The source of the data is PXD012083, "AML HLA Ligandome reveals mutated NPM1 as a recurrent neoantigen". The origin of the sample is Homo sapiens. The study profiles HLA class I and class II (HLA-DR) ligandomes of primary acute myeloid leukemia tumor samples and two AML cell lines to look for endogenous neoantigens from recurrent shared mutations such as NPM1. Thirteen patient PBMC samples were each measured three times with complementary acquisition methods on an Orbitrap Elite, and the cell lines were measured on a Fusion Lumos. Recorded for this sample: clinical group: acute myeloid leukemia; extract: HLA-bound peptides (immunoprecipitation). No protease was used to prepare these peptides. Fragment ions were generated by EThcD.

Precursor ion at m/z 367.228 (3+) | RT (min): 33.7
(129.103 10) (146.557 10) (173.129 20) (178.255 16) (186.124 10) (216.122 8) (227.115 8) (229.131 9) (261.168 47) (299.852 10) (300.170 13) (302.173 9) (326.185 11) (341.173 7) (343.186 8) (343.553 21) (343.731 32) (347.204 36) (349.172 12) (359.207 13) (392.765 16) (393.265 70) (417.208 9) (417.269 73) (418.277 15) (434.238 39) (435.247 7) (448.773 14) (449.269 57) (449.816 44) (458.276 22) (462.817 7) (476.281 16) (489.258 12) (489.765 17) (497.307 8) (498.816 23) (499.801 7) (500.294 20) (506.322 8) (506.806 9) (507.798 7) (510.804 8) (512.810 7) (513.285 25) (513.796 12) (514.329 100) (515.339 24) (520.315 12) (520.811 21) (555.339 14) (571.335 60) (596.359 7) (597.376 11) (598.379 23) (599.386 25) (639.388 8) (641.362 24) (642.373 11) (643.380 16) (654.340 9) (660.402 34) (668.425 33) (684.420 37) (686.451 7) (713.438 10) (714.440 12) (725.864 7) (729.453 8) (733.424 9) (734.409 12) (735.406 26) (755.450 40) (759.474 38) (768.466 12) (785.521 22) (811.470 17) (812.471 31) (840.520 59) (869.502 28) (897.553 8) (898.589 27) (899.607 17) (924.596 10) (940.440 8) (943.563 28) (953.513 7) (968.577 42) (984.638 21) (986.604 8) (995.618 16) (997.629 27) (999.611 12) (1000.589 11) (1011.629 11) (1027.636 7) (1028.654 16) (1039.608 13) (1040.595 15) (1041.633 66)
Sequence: SRRLRVLEA 0.98
PTMs: none
Elemental formula: C46H86N18O13
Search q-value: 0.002
Organism: Homo sapiens
Neutral mass: 1098.662 Da
Order not shown by the fragments: L7-E8
Labelled peaks: 227.115 b2-NH3, 261.168 c2, 343.731 c5^2+, 393.265 c6^2+, 417.269 c3, 497.307 b8-NH3^2+, 498.816 z8^2+, 514.329 c8^2+, 571.335 z5, 684.420 z6, 686.451 c5, 785.521 c6, 840.520 z7, 995.618 y8-NH3, 997.629 z8+H, 1027.636 c8